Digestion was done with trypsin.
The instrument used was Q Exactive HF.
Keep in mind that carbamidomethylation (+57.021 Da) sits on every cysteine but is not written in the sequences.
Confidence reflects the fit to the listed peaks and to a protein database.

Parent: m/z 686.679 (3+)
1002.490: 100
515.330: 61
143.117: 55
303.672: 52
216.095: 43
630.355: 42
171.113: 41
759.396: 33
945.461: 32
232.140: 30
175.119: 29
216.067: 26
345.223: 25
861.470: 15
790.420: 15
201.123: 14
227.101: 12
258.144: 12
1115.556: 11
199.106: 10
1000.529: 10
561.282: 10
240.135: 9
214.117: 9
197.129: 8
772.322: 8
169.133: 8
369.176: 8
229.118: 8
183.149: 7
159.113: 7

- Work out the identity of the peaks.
  m/z 175.119: y1 +R
m/z 232.140: y2 +G
m/z 345.223: y3 +I
m/z 515.330: y5 +GI
m/z 630.355: y6 +D
m/z 759.396: y7 +E
m/z 945.461: y9 +GE
m/z 1002.490: y10 +G
m/z 1115.556: y11 +I
m/z 171.113: b2 +GI
m/z 258.144: b3 +S
m/z 240.135: b3-H2O
m/z 143.117: a2
m/z 201.123: int(IS)
m/z 229.118: int(VE)

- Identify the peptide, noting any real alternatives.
  GISVEAEVGTIGGEEDGIIGR 90%

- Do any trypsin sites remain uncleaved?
  No, none.

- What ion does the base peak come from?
  m/z 1002.490: y10, the last 10 residues (GGEEDGIIGR), charge 1+.

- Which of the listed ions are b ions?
  b2 and b3.